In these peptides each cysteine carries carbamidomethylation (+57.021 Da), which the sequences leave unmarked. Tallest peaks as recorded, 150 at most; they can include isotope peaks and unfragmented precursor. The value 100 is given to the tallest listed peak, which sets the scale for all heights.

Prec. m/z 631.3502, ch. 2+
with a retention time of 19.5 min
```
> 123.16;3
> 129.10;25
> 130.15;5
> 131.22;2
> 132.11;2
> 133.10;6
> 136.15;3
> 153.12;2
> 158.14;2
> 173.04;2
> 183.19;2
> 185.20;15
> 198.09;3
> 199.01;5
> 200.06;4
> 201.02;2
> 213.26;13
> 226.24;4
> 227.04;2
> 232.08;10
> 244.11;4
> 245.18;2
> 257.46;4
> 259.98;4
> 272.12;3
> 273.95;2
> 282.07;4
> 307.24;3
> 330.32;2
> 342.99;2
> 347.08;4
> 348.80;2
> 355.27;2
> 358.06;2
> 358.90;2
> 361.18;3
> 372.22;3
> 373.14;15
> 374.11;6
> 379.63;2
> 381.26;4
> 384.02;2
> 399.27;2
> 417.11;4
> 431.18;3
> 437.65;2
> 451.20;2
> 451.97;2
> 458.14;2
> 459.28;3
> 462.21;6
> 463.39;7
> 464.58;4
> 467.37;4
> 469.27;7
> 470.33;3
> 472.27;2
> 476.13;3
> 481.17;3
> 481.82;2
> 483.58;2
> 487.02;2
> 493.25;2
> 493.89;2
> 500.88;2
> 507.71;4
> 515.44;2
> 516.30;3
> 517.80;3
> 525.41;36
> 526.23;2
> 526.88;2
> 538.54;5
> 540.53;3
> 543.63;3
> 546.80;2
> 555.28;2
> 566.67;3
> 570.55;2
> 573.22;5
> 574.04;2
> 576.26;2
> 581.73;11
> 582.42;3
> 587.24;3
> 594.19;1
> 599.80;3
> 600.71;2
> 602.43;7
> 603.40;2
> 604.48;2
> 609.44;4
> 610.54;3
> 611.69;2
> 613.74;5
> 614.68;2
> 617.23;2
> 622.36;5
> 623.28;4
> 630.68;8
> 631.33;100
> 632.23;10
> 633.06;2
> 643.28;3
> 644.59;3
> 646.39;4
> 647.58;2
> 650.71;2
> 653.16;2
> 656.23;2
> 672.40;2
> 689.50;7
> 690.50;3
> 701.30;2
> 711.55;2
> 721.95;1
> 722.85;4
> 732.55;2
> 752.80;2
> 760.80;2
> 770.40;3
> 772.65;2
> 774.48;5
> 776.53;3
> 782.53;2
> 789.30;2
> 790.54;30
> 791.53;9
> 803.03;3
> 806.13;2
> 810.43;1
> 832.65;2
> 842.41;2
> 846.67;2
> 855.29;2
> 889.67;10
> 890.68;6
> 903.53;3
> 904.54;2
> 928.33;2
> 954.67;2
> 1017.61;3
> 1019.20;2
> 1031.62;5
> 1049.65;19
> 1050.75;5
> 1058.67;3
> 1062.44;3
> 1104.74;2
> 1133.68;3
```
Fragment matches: y7 at 602.43, y8 at 689.50, y9 at 790.54, y10 at 889.67, y11 at 1049.65, y11++ at 525.41, y12++ at 581.73, b2 at 213.26, b3 at 373.14, b4 at 472.27, b11 at 1058.67, y1-H2O at 129.10, y11-H2O at 1031.62, b3-H2O at 355.27, a2 at 185.20, prec-H2O++ at 622.36, y7 iso1 at 603.40, y8 iso1 at 690.50, y9 iso1 at 791.53, y10 iso1 at 890.68, y11 iso1 at 1050.75
Likeliest peptide: VLCVTSGKGGVGK
Confidence: 0.99
Other possibilities: none found
Mods: only the fixed ones; Theoretical neutral mass: 1260.6860 Da; Matched intensity: 33%; Bonds covered: 7 of 12; Source protein: Septum site-determining protein MinD (minD, A0A1S1P9K6); Taxon: Methylorubrum extorquens; Observed mass: 1260.686 Da; Order not shown by the fragments: G7-V11, G12-K13

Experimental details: The biological source of the sample is Methylorubrum extorquens PA1. Cleaved with trypsin. Tandem mass spectra were obtained on Orbitrap Fusion by means of HCD fragmentation. Fragments were measured at unit resolution, so match them within 0.5 m/z.